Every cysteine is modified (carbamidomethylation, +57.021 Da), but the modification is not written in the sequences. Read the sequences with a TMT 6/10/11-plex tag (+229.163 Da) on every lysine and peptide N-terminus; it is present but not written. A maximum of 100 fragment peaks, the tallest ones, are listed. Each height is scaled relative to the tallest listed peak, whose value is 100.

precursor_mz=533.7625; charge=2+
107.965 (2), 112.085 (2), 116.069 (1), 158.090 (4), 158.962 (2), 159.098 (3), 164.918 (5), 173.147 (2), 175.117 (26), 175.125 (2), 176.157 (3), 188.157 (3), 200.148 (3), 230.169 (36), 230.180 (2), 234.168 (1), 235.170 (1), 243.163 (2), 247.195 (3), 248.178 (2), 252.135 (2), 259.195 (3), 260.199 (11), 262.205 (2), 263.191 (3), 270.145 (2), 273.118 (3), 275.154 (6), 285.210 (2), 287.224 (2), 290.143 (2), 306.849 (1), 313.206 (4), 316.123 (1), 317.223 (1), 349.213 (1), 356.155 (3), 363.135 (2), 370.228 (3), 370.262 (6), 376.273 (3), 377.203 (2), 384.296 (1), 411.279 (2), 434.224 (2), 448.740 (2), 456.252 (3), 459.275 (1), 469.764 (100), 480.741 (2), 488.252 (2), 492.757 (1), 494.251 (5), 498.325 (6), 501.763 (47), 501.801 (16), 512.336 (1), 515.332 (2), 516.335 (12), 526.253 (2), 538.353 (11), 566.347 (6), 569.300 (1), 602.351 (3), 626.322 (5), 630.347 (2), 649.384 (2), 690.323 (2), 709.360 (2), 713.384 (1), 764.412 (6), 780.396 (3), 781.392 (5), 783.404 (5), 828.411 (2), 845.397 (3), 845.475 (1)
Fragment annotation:
ion	m/z
y1 +R	175.117
y2 +D	290.143
y6	690.323
b1 +M(ox)	377.203
b2 +G	434.224
b4 +PV	630.347
y1-NH3	158.090
y2-NH3	273.118
y5-CH4SO	569.300
y6-CH4SO	626.322
b2-CH4SO	370.228
b4-CH4SO	566.347
b5-CH4SO	713.384
b6-CH4SO	828.411
a1	349.213
a4	602.351
precursor-CH4SO²⁺	501.763
Imm-R-NH3	112.085
intact tag	230.169
Candidates:
#1 M(ox)GPVM(ox)DR: 90%
Calculated mass: 1065.5150 Da; Precursor mass error: -4.3 ppm; Bonds covered: 5 of 6; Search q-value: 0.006; Source protein: Heterogeneous nuclear ribonucleoprotein M (Hnrnpm, Q9D0E1); Precursor neutral mass: 1065.510 Da; Order taken from the database: P3-V4

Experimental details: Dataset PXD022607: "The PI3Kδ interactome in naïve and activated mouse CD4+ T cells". Sample species: Mus musculus. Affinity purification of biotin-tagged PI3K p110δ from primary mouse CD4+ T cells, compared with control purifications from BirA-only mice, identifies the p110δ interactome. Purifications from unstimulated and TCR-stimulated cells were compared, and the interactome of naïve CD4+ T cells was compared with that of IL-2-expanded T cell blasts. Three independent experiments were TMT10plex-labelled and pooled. Sample conditions: material: CD4+ T cell blasts; extract: streptavidin affinity purification; mixed: p110δ-AviTag vs control pull-down, unstimulated vs TCR-stimulated. The digest was prepared with trypsin. Instrument: Q Exactive Plus (fragmentation by HCD).